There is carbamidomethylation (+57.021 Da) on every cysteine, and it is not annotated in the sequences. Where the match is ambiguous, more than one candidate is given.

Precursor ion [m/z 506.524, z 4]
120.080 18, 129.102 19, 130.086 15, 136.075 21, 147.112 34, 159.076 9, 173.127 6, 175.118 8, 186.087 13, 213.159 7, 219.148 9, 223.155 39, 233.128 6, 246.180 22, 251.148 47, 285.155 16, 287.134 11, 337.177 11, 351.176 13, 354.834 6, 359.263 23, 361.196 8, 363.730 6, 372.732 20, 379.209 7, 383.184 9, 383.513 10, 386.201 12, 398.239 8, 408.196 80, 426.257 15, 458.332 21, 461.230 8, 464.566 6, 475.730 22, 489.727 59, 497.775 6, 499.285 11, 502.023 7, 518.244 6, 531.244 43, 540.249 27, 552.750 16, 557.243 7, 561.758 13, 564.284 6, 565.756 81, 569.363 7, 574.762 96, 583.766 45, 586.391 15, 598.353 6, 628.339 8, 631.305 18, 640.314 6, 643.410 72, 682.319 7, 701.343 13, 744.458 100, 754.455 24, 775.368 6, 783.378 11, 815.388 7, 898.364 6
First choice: HIQAGGHNYTSITGQVLVK - 99%
Mods: none
Molecular formula: C89H143N27O27
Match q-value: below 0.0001
From protein: Transcription termination factor 2 (CELE_T23H2.3, P91494)
Position in protein: 858-876
Species: Caenorhabditis elegans
Observed mass: 2022.067 Da
Order not fixed by the main ion series: H1-I2, A4-G6
Marked peaks: 129.102 [y1-H2O]; 130.086 [y1-NH3]; 136.075 [immonium Y]; 147.112 [y1]; 159.076 [internal TG]; 186.087 [internal GQ]; 213.159 [internal VL]; 223.155 [a2]; 246.180 [y2]; 251.148 [b2]; 285.155 [internal GQV]; 287.134 [internal TGQ]; 351.176 [b7²⁺]; 359.263 [y3]; 361.196 [b3-H2O]; 363.730 [y7-H2O²⁺]; 372.732 [y7²⁺]; 379.209 [b3]; 386.201 [internal TGQV]; 398.239 [internal GQVL]; 408.196 [b8²⁺]; 458.332 [y4]; 489.727 [b9²⁺]; 502.023 [parent-H2O⁴⁺]; 531.244 [b10-H2O²⁺]; 540.249 [b10²⁺]; 564.284 [b6]; 569.363 [y5-NH3]; 574.762 [b11-H2O²⁺]; 583.766 [b11²⁺]; 586.391 [y5]; 631.305 [b12-H2O²⁺]; 640.314 [b12²⁺]; 643.410 [y6]; 682.319 [b13-NH3²⁺]; 701.343 [b7]; 744.458 [y7]; 783.378 [b15²⁺]; 815.388 [b8]

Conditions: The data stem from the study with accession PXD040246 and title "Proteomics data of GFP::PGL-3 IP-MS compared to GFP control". The biological material was derived from Caenorhabditis elegans. Immunoprecipitation-mass spectrometry was used to identify protein components of PGL granules in heat-stressed Caenorhabditis elegans embryos. GFP::PGL-3 was pulled down with GFP-Trap beads from extracts of embryos grown at 26 °C and compared with a GFP-only control pull-down. Sample details: material: embryos; treatment: heat stress (26 °C); extract: GFP-Trap immunoprecipitation. Enzymatic digestion was performed using trypsin. Acquisition: HCD on Orbitrap Exploris 480.